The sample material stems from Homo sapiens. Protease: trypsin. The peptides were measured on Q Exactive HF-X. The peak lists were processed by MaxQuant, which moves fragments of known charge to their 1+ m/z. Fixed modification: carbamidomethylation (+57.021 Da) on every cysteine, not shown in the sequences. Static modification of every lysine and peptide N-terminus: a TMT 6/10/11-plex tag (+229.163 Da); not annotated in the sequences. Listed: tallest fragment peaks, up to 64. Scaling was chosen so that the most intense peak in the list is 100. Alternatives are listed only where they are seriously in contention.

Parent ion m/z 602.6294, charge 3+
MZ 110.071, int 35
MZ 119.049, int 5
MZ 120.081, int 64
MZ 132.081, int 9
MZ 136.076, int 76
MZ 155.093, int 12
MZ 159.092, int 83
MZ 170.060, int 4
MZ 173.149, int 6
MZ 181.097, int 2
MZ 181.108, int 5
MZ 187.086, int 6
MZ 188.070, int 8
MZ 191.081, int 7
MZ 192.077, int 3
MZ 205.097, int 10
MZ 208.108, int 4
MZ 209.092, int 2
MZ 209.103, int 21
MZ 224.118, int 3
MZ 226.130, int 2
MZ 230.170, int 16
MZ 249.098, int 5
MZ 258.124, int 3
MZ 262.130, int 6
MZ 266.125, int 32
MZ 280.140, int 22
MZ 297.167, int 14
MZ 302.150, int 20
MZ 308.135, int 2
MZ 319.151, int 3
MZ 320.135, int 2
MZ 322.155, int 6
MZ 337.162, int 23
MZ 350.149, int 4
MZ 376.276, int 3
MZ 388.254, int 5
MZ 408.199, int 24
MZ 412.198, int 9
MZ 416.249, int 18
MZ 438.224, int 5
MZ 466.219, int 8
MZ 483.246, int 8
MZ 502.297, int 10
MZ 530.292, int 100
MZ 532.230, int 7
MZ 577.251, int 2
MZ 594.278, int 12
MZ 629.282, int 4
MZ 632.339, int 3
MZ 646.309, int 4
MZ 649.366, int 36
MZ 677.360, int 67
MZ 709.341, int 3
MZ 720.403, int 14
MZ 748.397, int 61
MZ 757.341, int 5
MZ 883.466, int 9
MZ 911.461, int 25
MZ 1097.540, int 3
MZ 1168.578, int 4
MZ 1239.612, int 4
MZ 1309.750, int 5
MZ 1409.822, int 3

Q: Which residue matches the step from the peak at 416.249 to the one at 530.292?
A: The two peaks differ by 114.043; this matches asparagine (N), residue mass 114.043.

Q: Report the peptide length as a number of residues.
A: It contains 12 residues.

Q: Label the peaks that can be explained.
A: 205.097: y1 +W, 302.150: y2 +P, 709.341: y6, 416.249: b1 +W, 530.292: b2 +N, 677.360: b3 +F, 748.397: b4 +A, 911.461: b5 +Y, 1097.540: b6 +W, 1168.578: b7 +A, 1239.612: b8 +A, 187.086: y1-H2O, 412.198: y3-H2O, 388.254: a1, 502.297: a2, 649.366: a3, 720.403: a4, 883.466: a5, 181.108: AH-CO internal, 209.103: AH internal, 258.124: WA internal, 266.125: HQ internal, 280.140: AAH internal, 322.155: YW-CO internal, 337.162: AHQ internal, 350.149: YW internal, 408.199: AAHQ internal, 466.219: WAAH internal, 110.071: H immonium, 120.081: F immonium, 136.076: Y immonium, 159.092: W immonium, 230.170: intact tag

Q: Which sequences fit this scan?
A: WNFAYWAAHQPW
Estimated confidence: 0.99

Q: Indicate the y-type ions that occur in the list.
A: y1, y2 and y6.

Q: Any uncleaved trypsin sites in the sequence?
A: Missed sites: 0.

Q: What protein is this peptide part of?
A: Bone marrow proteoglycan (PRG2, P13727), residues 180 to 191.

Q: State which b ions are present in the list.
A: b1, b2, b3, b4, b5, b6, b7 and b8.